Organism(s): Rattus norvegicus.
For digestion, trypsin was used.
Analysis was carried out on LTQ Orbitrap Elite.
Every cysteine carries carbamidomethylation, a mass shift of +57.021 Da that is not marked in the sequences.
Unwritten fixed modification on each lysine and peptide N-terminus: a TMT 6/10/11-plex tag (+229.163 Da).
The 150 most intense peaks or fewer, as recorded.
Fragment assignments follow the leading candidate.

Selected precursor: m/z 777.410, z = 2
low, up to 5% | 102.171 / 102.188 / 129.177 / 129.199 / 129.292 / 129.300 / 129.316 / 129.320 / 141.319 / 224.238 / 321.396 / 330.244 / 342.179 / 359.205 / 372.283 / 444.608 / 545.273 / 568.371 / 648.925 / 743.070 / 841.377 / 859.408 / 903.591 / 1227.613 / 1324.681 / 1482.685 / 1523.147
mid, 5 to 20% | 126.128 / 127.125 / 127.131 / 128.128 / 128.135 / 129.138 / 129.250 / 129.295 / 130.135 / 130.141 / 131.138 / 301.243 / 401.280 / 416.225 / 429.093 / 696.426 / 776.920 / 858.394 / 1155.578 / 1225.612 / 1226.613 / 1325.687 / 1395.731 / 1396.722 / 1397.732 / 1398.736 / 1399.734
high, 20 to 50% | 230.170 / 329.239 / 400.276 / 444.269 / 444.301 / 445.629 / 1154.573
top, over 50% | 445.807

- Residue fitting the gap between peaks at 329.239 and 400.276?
  The gap amounts to 71.037; the matching residue is alanine (A) at residue mass 71.037.

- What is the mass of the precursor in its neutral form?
  A neutral mass of 1552.805 Da follows from (m/z − 1.00728) × 2.

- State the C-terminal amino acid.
  R = arginine.

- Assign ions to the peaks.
  359.21: y3 +PSR
416.23: y4 +G
545.27: y5 +E
858.39: y8 +PSE
329.24: b1 +V
400.28: b2 +A
568.37: b4 +PA
696.43: b5 +Q
342.18: y3-NH3
841.38: y8-NH3
301.24: a1
372.28: a2
230.17: whole tag
126.13: reporter
127.13: reporter
127.13: reporter
128.13: reporter
128.14: reporter
129.14: reporter
130.14: reporter
130.14: reporter
131.14: reporter
330.24: b1 M+1
401.28: b2 M+1

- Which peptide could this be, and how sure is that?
  VAPAQPSEEGPSR
Confidence in the match: firm, 99%

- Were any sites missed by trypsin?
  No missed cleavages.

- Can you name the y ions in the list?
  y3, y4, y5 and y8.